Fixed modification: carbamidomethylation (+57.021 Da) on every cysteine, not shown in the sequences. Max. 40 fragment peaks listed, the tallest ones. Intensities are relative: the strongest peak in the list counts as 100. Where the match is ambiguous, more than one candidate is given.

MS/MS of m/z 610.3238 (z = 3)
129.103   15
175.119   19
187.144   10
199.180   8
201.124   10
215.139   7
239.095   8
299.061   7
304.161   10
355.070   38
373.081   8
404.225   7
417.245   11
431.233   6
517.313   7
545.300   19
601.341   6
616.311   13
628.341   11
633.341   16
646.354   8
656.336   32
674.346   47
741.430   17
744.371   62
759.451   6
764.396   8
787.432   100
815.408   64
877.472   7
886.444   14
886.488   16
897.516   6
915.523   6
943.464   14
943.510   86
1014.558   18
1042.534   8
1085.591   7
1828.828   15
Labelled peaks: 175.119 is y1, 304.161 is y2, 417.245 is y3, 545.300 is y4, 674.346 is y5, 787.432 is y6, 943.510 is y8, 1014.558 is y9, 1085.591 is y10, 431.233 is b4, 616.311 is b7, 744.371 is b8, 815.408 is b9, 886.444 is b10, 943.464 is b11, 1042.534 is b12, 656.336 is y5-H2O
First choice: IGIM[+15.9949]GGAQAAGVLT[+27.9949]QIER
ID confidence: 0.90
Theoretical neutral mass: 1827.9513 Da
Error: -0.9 ppm
Explained intensity: 68%
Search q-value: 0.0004
Measured neutral mass: 1827.950 Da
Order taken from the database: I1-M4, G5-A7

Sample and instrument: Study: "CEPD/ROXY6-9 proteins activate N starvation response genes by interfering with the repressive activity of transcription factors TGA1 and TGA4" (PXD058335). Sample species: Arabidopsis thaliana. Sample details: strain: Col-0; material: root; treatment: biotin 150 µM, 1 h; extract: streptavidin pull-down of biotinylated proteins. Digest: trypsin. For these measurements the instrument was Q Exactive HF. Fragment peaks have been charge-reduced to 1+ wherever their charge could be determined.